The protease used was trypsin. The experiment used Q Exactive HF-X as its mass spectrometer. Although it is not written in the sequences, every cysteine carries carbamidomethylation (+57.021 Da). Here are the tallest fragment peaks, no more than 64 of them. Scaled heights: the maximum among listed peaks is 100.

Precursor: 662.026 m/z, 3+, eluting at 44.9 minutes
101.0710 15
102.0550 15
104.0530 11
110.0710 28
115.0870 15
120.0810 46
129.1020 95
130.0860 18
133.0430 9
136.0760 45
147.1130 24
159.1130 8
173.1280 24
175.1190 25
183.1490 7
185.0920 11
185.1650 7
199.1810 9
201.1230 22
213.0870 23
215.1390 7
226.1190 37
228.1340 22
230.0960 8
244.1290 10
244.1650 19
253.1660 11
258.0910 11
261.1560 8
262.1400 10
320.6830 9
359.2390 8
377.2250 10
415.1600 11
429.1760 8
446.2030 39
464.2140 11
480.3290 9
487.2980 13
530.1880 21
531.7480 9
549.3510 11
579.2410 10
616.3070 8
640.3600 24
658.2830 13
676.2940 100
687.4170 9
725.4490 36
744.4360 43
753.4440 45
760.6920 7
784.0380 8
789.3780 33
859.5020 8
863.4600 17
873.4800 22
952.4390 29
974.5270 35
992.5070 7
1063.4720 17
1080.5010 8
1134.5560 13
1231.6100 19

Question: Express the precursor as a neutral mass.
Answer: 1983.056 Da, calculated as (m/z − 1.00728) × 3.

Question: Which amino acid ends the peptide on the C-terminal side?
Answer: Arginine, R.

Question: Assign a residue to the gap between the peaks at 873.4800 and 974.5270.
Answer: Taking the difference yields 101.0470, in agreement with threonine (T), residue mass 101.0477.

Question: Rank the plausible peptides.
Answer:
* IRPICLPCTEGSIQALR, strong

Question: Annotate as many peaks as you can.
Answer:
  175.1190 y1
  359.2390 y3
  487.2980 y4
  687.4170 y6
  744.4360 y7
  873.4800 y8
  974.5270 y9
  1134.5560 y10
  1231.6100 y11
  616.3070 y11++
  480.3290 b4
  640.3600 b5
  320.6830 b5++
  753.4440 b6
  377.2250 b6++
  253.1660 b2-NH3
  992.5070 b8-H2O
  725.4490 a6
  101.0710 Imm-Q
  102.0550 Imm-E
  133.0430 Imm-C(cam)

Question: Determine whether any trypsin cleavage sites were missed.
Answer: No, none.

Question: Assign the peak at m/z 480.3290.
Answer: m/z 480.3290: b4, the first 4 residues (IRPI), charge 1+.

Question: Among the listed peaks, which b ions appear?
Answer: b4, b5 and b6.